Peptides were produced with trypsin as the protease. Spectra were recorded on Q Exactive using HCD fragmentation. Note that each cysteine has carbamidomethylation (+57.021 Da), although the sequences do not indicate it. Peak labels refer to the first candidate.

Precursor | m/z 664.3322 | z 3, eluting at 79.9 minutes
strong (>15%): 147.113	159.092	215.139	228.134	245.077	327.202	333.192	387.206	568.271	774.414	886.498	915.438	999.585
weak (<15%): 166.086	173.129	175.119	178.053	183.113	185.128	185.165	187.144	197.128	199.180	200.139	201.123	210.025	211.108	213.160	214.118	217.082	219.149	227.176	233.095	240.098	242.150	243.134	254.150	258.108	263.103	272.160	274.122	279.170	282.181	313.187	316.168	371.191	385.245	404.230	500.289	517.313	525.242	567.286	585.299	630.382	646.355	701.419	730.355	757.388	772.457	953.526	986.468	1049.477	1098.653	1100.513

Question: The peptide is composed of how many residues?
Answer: The peptide is 17 residues long.

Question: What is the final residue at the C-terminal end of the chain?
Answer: Residue: lysine (K).

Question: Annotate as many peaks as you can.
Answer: 147.11 y1; 159.09 immonium W; 254.15 internal AIS-H2O; 272.16 internal AIS; 313.19 b3; 316.17 y2-NH3; 333.19 y2; 371.19 internal EQL; 387.21 y3-NH3; 404.23 y3; 500.29 y4-NH3; 517.31 y4; 567.29 b6-H2O; 568.27 b6-NH3; 585.30 b6; 646.36 y5; 757.39 y6-NH3; 774.41 y6

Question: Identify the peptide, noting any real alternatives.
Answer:
#1 QAISNAFDEQLQELAWK 99%